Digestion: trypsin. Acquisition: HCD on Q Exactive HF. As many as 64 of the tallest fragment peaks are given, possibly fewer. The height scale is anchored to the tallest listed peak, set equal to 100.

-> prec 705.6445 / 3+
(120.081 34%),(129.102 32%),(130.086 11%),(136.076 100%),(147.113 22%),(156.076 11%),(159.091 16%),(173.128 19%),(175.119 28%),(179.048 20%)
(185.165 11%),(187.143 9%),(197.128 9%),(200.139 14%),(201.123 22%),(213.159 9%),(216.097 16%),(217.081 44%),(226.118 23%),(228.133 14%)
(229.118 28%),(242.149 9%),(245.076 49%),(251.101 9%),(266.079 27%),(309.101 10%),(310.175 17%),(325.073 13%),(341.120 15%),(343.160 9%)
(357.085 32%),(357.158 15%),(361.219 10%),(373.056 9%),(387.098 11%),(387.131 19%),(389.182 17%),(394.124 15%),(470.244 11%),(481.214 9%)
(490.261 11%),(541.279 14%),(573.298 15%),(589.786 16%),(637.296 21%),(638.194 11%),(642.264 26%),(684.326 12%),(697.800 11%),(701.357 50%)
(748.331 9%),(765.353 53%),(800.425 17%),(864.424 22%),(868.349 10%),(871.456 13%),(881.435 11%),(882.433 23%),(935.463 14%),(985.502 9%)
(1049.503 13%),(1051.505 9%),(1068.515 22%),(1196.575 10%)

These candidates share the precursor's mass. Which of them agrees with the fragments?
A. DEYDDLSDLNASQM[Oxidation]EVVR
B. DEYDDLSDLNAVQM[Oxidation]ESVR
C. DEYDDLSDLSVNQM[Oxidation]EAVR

Option B. How many b and y ions match? 6 for A, 10 for B and 4 for C.

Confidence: confident, 99%
Peak labels: 136.076 -> imm(Y) | 765.353 -> y6+ | 701.357 -> y6-CH4SO+ | 245.076 -> b2+ | 217.081 -> a2+ | 175.119 -> y1+ | 864.424 -> y7+ | 637.296 -> y5+ | 800.425 -> y7-CH4SO+ | 394.124 -> int YDD | 573.298 -> y5-CH4SO+ | 935.463 -> y8+ | 1049.503 -> y9+ | 871.456 -> y8-CH4SO+ | 490.261 -> y4+ | 638.194 -> b5+ | 361.219 -> y3+ | 343.160 -> int DLN | 985.502 -> y9-CH4SO+ | 748.331 -> y6-NH3+